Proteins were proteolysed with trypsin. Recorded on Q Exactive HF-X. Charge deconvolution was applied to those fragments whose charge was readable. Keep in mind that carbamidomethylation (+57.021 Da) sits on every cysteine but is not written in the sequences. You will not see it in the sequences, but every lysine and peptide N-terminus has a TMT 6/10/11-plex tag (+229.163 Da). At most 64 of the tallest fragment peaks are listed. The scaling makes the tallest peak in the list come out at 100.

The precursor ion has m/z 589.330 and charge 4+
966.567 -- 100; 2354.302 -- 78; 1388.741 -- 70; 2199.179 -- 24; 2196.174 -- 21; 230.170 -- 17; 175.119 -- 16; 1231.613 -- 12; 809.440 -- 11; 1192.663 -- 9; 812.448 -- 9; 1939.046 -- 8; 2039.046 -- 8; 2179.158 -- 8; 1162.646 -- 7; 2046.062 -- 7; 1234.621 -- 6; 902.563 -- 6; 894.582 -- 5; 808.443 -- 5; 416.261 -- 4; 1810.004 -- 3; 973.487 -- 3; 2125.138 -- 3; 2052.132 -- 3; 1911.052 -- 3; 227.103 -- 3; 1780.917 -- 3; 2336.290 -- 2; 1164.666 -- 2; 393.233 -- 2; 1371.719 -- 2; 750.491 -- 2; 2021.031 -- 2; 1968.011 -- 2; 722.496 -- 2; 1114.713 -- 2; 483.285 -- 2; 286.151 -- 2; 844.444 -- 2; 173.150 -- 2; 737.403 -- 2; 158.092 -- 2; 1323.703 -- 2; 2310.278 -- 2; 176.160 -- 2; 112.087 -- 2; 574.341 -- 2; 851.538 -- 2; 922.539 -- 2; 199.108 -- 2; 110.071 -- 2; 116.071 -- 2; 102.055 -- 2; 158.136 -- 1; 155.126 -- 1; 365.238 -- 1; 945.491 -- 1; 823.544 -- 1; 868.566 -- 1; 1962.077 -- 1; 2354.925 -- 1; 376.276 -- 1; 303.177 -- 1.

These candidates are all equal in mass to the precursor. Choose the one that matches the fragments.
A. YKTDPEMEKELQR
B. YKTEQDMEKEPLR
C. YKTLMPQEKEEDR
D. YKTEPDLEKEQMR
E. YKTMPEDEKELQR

YKTDPEMEKELQR, option A.

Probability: 0.99
Peak assignments: 175.119 y1, 303.177 y2, 416.261 y3, 902.563 y5, 1162.646 y7, 1388.741 y9, 1962.077 y12, 393.233 b1, 750.491 b2, 851.538 b3, 966.567 b4, 1192.663 b6, 1323.703 b7, 1810.004 b9, 1939.046 b10, 2052.132 b11, 158.092 y1-17, 286.151 y2-17, 1371.719 y9-17, 365.238 a1, 722.496 a2, 823.544 a3, 1164.666 a6, 1911.052 a10, 2354.302 precursor, 199.108 internal PE-28, 227.103 internal PE, 574.341 internal KTD, 844.444 internal PEMEK, 973.487 internal PEMEKE, 102.055 imm E, 112.087 imm R-17, 230.170 whole tag